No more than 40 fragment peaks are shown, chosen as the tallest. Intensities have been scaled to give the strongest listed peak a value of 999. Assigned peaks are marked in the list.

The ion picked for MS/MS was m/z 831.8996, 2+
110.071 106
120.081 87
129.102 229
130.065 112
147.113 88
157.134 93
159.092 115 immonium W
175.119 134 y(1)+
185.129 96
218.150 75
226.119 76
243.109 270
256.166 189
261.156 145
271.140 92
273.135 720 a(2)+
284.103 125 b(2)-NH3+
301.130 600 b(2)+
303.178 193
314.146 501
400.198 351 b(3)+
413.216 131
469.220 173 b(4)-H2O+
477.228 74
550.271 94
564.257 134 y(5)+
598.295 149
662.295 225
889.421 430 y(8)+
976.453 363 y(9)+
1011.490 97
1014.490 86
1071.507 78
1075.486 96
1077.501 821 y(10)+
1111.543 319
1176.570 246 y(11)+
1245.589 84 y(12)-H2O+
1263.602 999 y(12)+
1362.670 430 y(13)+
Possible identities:
1. NWVSVTSPVQ[+0.9840]ASAC[+57.0215]R (0.99)
Mods: deamidation on Q10 and carbamidomethylation on C14
Chemical formula: C70H111N21O24S
Precursor error: +0.9 ppm
Taxon: Homo sapiens

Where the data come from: Sample from Homo sapiens. Conditions of this sample: clinical group: histologically normal; time: adult; material: pancreas; extract: basic reversed-phase peptide fractionation; method: basic reversed-phase fractionation, LTQ Orbitrap Elite; fraction: 13. Protease for the digest: trypsin. Tandem mass spectra were obtained by HCD.